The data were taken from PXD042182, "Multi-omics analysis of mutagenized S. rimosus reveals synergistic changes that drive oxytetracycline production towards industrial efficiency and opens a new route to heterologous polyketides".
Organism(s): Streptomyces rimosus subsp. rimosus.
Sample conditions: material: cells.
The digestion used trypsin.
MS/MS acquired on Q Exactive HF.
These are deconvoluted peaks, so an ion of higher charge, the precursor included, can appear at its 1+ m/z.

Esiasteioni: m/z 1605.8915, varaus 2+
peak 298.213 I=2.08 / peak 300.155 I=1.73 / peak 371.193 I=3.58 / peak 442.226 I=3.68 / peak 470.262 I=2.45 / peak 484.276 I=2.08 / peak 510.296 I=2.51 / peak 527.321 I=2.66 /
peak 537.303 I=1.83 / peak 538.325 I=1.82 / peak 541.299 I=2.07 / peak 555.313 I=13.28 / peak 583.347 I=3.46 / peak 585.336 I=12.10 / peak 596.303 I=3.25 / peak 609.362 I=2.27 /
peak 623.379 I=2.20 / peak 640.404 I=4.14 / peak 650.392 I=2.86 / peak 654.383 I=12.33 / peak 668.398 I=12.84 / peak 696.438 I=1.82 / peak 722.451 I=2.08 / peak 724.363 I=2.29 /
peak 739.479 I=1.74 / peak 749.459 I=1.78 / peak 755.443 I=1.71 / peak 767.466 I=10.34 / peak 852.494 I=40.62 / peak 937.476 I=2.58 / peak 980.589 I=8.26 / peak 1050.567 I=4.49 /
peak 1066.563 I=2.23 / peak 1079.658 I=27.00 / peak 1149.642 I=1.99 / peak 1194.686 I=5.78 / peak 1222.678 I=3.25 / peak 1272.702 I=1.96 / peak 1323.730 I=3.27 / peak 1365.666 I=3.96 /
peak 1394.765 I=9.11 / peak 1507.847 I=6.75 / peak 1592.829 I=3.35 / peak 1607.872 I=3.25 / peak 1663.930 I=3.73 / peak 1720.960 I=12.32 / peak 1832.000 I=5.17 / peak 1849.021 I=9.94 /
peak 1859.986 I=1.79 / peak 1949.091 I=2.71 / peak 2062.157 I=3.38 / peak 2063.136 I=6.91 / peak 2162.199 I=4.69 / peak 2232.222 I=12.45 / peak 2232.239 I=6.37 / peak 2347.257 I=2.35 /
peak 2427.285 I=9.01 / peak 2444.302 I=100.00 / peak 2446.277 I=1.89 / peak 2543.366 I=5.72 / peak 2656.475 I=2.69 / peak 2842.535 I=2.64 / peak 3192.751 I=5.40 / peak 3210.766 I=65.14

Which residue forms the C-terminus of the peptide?
Arginine [R].

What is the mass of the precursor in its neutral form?
The m/z less the proton mass (1.00728), all multiplied by 2, is 3209.768 Da.

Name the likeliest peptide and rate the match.
LALAGELVPDAVNVQGGVIAEDVKPGLPLAER
Est. probability: 0.99

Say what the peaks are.
  2444.302 y24
  3210.766 prec
  852.494 y8
  1079.658 y10
  555.313 b6
  668.398 b7
  1720.960 y17
  585.336 y5
  767.466 b8
  1849.021 y18
  1394.765 y13
  2427.285 y24-NH3
  980.589 y9
  1507.847 y14
  2232.239 y22
  1194.686 y11
  2543.366 y25
  1832.000 y18-NH3
  640.404 a7
  1663.930 y16
  371.193 int. LAGE
  1323.730 y12
  596.303 int. PDAVNV
  650.392 b7-H2O
  2656.475 y26
  527.321 a6
  2842.535 y28
  2347.257 y23
  298.213 b3
  1149.642 b12
  537.303 b6-H2O
  749.459 b8-H2O
  300.155 int. GEL
  755.443 y7

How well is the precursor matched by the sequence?
The error is +0.8 ppm relative to the theoretical m/z of 1605.8903.